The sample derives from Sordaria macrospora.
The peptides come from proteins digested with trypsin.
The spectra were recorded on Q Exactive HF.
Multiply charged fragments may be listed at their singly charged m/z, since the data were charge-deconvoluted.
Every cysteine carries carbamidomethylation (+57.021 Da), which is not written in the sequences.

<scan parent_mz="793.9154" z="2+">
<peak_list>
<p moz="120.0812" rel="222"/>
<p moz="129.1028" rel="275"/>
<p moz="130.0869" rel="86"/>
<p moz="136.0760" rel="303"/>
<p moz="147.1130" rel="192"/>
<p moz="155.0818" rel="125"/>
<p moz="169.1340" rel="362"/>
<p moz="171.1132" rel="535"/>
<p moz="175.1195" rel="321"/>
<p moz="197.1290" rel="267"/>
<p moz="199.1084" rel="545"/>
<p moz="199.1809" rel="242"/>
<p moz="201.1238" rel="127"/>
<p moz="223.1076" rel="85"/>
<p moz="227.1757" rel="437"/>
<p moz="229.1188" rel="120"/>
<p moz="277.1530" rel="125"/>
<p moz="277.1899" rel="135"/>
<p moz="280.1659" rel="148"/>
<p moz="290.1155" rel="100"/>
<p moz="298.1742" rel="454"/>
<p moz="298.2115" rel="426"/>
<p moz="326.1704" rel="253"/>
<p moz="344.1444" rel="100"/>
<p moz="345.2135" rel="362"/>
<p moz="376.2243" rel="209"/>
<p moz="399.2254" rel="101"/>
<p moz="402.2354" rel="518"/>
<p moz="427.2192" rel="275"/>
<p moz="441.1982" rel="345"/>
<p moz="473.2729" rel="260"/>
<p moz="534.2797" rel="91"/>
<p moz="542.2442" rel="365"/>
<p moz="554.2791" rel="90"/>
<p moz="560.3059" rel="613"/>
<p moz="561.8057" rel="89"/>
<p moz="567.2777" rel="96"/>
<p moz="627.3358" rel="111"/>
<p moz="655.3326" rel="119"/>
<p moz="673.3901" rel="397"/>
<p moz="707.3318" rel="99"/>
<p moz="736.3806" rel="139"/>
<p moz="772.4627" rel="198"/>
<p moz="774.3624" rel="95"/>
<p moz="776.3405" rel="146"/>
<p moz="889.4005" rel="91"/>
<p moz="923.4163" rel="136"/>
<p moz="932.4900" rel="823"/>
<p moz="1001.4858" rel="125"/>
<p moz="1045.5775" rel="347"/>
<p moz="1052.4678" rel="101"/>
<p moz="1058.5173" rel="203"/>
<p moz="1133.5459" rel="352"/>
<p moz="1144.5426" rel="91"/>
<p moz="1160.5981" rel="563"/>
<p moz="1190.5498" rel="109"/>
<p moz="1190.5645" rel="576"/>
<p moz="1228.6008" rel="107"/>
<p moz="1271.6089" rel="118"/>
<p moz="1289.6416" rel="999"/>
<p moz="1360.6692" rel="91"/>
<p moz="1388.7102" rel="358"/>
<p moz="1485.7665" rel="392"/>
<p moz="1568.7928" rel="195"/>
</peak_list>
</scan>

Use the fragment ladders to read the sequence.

The 2+ precursor ion, m/z 793.9154, has neutral mass 1585.816 Da.

y series | from C-terminus | start H2O + H+ (19.018):
y1 147.1130: +128.0952 = K
y3 345.2135: +198.1005 = a gap that fits P + T (order open)
y4 402.2354: +57.0219 = G
y5 473.2729: +71.0375 = A
y6 560.3059: +87.0330 = S
y7 673.3901: +113.0842 = L/I
y8 772.4627: +99.0726 = V
y9 932.4900: +160.0273 = C(+57.02)
y10 1045.5775: +113.0875 = L/I
y11 1160.5981: +115.0206 = D
y12 1289.6416: +129.0435 = E
y13 1388.7102: +99.0686 = V
y14 1485.7665: +97.0563 = P
Final y -> MH+: 101.06 = T

From the N-terminus, the b series, with one proton (1.007) as its origin:
b2 199.1084: +198.1011 = a gap that fits P + T (order open)
b3 298.1742: +99.0658 = V
b4 427.2192: +129.0450 = E
b5 542.2442: +115.0250 = D
b6 655.3326: +113.0884 = L/I

The steps fix TPVEDLCVLSAG{198.1005}K, where a mass stands for residues that they leave open. L = Leu or Ile.

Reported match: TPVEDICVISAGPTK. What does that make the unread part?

PT weighs 198.100, for the gap of 198.1005.
Whole peptide: calculated 1585.802 Da, measured 1585.816.

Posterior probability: 99%
Assignments: y1 at 147.1130, y3 at 345.2135, y4 at 402.2354, y5 at 473.2729, y6 at 560.3059, y7 at 673.3901, y8 at 772.4627, y9 at 932.4900, y10 at 1045.5775, y11 at 1160.5981, y12 at 1289.6416, y13 at 1388.7102, y14 at 1485.7665, b2 at 199.1084, b3 at 298.1742, b4 at 427.2192, b5 at 542.2442, b6 at 655.3326, y1-H2O at 129.1028, y1-NH3 at 130.0869, b3-H2O at 280.1659, a2 at 171.1132, a4 at 399.2254, a6 at 627.3358, internal-GP at 155.0818, internal-PV-CO at 169.1340, internal-PV at 197.1290, internal-IS at 201.1238, internal-VE at 229.1188, internal-PVE at 326.1704, internal-VED at 344.1444, internal-PVED at 441.1982, internal-PVEDI at 554.2791